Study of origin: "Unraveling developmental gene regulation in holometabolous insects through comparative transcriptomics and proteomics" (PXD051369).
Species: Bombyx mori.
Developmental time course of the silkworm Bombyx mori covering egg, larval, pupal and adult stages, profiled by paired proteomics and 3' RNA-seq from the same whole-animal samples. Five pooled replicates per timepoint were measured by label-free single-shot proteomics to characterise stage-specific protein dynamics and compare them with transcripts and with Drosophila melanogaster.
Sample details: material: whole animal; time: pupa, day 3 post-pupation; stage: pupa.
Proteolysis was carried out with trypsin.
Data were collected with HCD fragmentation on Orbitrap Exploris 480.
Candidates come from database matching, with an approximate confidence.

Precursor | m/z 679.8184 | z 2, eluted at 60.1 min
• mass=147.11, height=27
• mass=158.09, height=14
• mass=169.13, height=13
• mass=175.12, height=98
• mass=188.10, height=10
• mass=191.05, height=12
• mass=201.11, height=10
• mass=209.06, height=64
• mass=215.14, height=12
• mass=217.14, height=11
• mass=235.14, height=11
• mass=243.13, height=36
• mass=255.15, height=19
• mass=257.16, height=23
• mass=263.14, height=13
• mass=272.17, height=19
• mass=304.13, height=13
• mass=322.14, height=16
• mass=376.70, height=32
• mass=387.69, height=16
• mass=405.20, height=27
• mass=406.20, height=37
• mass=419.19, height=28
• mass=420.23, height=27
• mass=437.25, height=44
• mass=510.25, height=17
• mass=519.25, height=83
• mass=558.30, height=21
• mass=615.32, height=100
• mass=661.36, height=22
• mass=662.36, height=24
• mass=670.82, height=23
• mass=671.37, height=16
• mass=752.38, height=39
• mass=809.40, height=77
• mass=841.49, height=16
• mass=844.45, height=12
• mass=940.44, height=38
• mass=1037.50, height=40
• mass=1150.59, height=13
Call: EGLPMGHGGSAAPR + a sodium ion in place of a proton (+21.982 Da) (site open)
How sure: probable, 90%
Source protein: Microtubule-associated protein RP/EB family member 1 (693103, A0A8R2DNP2)
Position in protein: 131-144
Neutral mass: 1357.622 Da
Interpreted peaks:
• mass=147.11, height=27 <unassigned>
• mass=158.09, height=14 <y1-NH3>
• mass=169.13, height=13 <unassigned>
• mass=175.12, height=98 <y1>
• mass=188.10, height=10 <unassigned>
• mass=191.05, height=12 <b2-H2O>
• mass=201.11, height=10 <unassigned>
• mass=209.06, height=64 <b2>
• mass=215.14, height=12 <unassigned>
• mass=217.14, height=11 <unassigned>
• mass=235.14, height=11 <unassigned>
• mass=243.13, height=36 <unassigned>
• mass=255.15, height=19 <y2-NH3>
• mass=257.16, height=23 <unassigned>
• mass=263.14, height=13 <unassigned>
• mass=272.17, height=19 <y2>
• mass=304.13, height=13 <b3-H2O>
• mass=322.14, height=16 <b3>
• mass=376.70, height=32 <y8^2>
• mass=387.69, height=16 <unassigned>
• mass=405.20, height=27 <y9^2>
• mass=406.20, height=37 <unassigned>
• mass=419.19, height=28 <b4>
• mass=420.23, height=27 <unassigned>
• mass=437.25, height=44 <unassigned>
• mass=510.25, height=17 <y11-H2O^2>
• mass=519.25, height=83 <y11^2>
• mass=558.30, height=21 <y6>
• mass=615.32, height=100 <y7>
• mass=661.36, height=22 <unassigned>
• mass=662.36, height=24 <unassigned>
• mass=670.82, height=23 <prec-H2O^2>
• mass=671.37, height=16 <unassigned>
• mass=752.38, height=39 <y8>
• mass=809.40, height=77 <y9>
• mass=841.49, height=16 <unassigned>
• mass=844.45, height=12 <unassigned>
• mass=940.44, height=38 <y10>
• mass=1037.50, height=40 <y11>
• mass=1150.59, height=13 <y12>